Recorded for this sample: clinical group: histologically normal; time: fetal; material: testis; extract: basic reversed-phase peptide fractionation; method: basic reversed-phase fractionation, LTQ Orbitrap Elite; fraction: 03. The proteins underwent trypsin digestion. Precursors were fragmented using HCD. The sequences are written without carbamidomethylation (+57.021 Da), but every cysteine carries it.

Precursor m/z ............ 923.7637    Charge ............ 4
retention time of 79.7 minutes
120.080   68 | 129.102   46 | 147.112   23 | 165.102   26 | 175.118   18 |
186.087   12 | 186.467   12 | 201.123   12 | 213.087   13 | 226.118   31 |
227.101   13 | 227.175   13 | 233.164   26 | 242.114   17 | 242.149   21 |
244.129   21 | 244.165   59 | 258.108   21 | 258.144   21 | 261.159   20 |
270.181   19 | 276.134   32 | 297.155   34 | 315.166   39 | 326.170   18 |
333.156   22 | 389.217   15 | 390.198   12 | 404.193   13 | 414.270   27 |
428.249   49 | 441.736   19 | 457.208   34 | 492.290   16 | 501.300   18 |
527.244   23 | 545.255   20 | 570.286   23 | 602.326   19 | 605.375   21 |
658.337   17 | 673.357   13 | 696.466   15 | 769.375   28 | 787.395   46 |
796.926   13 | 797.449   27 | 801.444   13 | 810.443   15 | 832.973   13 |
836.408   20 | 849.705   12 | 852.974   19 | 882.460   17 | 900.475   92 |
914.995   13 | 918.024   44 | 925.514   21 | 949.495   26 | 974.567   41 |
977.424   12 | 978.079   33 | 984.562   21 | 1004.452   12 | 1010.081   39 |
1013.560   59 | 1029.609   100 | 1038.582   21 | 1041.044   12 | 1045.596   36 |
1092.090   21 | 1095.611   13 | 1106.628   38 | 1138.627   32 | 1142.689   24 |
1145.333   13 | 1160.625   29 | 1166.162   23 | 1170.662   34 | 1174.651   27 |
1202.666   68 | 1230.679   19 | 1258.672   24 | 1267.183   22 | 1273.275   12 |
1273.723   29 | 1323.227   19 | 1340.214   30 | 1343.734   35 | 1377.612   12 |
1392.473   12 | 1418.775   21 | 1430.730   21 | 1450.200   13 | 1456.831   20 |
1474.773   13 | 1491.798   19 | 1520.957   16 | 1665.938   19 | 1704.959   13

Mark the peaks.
{"y1": 147.112, "y2": 244.165, "y4": 414.270, "y9": 984.562, "y11": 1230.679, "y12": 1343.734, "y13": 1456.831, "y14 2+": 797.449, "y15 2+": 832.973, "y17 2+": 918.024, "y18 2+": 974.567, "y19 2+": 1010.081, "y20 2+": 1045.596, "y22 2+": 1138.627, "y24 2+": 1202.666, "y26 2+": 1340.214, "b7": 787.395, "b8": 900.475, "b9": 1013.560, "b10": 1160.625, "b12 2+": 673.357, "y1-H2O": 129.102, "y19-CH4SO 2+": 978.079, "y22-CH4SO 2+": 1106.628, "y24-CH4SO 2+": 1170.662, "b2-NH3": 226.118, "b7-H2O": 769.375, "b8-H2O": 882.460, "b8-H2O 2+": 441.736, "b19-NH3 2+": 949.495, "b21-H2O 2+": 1041.044, "internal GAG": 186.087, "internal ALG": 242.149, "internal AGE": 258.108, "internal KEG-H2O": 297.155, "internal KEG": 315.166, "internal FQG": 333.156, "internal LFQ": 389.217, "internal FQGA": 404.193, "internal KEGL": 428.249, "imm F": 120.080}

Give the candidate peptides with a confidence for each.
NKLSDQTILFQGAGEAALGIAHLIVM(ox)ALEKEGLPK 90%

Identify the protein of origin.
NADP-dependent malic enzyme (ME1, P48163), residues 290 to 324.

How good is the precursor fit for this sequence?
theoretical_mz=923.7577; error=+6.4 ppm.

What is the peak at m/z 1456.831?
The identity of the m/z 1456.831 peak is y13: the last 13 residues (LIVMALEKEGLPK), charge 1+.

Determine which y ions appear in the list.
y1, y2, y4, y9, y11, y12, y13, y14, y15, y17, y18, y19, y20, y22, y24 and y26.